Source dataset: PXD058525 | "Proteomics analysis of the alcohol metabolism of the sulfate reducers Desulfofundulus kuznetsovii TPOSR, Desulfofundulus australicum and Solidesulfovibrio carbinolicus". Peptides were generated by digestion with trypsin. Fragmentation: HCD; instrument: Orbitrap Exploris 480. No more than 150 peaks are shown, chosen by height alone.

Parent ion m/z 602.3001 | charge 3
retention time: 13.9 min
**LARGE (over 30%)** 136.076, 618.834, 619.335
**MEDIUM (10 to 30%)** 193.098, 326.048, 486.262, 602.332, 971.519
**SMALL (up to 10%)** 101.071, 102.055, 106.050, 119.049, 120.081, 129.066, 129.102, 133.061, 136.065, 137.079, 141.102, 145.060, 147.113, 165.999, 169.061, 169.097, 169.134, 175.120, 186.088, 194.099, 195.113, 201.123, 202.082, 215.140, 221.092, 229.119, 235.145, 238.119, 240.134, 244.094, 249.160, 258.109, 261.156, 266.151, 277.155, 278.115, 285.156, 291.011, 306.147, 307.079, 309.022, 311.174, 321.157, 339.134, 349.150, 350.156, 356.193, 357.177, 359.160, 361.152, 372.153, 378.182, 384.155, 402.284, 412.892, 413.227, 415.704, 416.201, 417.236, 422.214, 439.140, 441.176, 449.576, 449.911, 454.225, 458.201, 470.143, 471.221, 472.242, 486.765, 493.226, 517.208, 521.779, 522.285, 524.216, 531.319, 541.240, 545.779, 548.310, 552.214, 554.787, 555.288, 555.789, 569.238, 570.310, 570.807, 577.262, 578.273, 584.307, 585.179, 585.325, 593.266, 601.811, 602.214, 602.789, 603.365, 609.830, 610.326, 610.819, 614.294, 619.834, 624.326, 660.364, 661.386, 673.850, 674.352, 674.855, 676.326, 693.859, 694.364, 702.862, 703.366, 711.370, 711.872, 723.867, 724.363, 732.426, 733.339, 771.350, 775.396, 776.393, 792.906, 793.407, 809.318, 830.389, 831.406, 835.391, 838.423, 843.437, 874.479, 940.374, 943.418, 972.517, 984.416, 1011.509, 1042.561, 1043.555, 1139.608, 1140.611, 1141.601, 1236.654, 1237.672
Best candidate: GYYGQPPAPVDEEVRK
Match probability: 99%
Formula: C81H121N21O26
Monoisotopic mass: 1803.8792 Da
Mass error: -0.4 ppm
Matched intensity: 69%
Observed mass: 1803.878 Da
Stretches of unproven order: G1-Y2, V14-R15
Peak identities: 101.071 (immonium Q); 102.055 (immonium E); 129.102 (y1-18); 136.076 (immonium Y); 137.079 (immonium Y 13C); 141.102 (internal-PA-28); 147.113 (y1); 169.097 (internal-PA); 186.088 (internal-GQ); 193.098 (a2); 194.099 (a2 13C); 195.113 (internal-PP); 201.123 (internal-EV-28); 221.092 (b2); 229.119 (internal-EV); 266.151 (internal-PPA); 349.150 (internal-YGQ); 350.156 (internal-YGQ 13C); 384.155 (b3); 402.284 (y3); 441.176 (b4); 486.262 (y8^2); 486.765 (y8^2 13C); 521.779 (y9^2); 522.285 (y9^2 13C); 531.319 (y4); 541.240 (a5); 552.214 (b5-17); 569.238 (b5); 570.310 (y10^2); 570.807 (y10^2 13C); 609.830 (y11-18^2); 618.834 (y11^2); 619.335 (y11^2 13C); 619.834 (y11^2 13C2); 660.364 (y5); 673.850 (y12-18^2); 674.352 (y12-17^2); 674.855 (y12-17^2 13C); 702.862 (y13-17^2); 703.366 (y13-17^2 13C); 711.370 (y13^2); 711.872 (y13^2 13C); 775.396 (y6); 776.393 (y6 13C); 792.906 (y14^2); 793.407 (y14^2 13C); 874.479 (y7); 971.519 (y8); 972.517 (y8 13C); 1042.561 (y9); 1043.555 (y9 13C); 1139.608 (y10); 1140.611 (y10 13C); 1236.654 (y11)